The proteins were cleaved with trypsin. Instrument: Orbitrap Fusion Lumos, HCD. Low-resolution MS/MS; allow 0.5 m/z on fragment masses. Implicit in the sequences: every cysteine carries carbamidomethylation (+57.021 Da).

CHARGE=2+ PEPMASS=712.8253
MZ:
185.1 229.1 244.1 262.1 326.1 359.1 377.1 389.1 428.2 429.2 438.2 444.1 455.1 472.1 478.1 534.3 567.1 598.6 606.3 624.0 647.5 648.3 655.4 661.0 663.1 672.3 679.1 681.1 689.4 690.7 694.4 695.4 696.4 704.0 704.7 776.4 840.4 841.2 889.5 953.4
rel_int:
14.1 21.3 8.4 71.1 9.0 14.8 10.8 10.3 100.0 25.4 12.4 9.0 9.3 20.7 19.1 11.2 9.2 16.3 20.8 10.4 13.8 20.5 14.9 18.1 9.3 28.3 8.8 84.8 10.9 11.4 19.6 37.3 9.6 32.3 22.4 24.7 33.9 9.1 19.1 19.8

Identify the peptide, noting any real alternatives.
NNNELSM(ox)KTDSR
Confidence: 99%
Also possible: nothing close

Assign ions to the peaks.
262.1 → y2
377.1 → y3
478.1 → y4
606.3 → y5
840.4 → y7
953.4 → y8
229.1 → b2
472.1 → b4
672.3 → b6
244.1 → y2-H2O
359.1 → y3-H2O
326.1 → b3-NH3
455.1 → b4-NH3
444.1 → a4
704.0 → p-H2O++
841.2 → y7 isotope

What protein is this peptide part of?
Peroxidasin homolog (Pxdn, Q3UQ28), residues 279 to 290.

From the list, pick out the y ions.
y2, y3, y4, y5, y7 and y8.

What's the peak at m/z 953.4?
The m/z 953.4 peak is y8, meaning the last 8 residues (LSMKTDSR), charge 1+.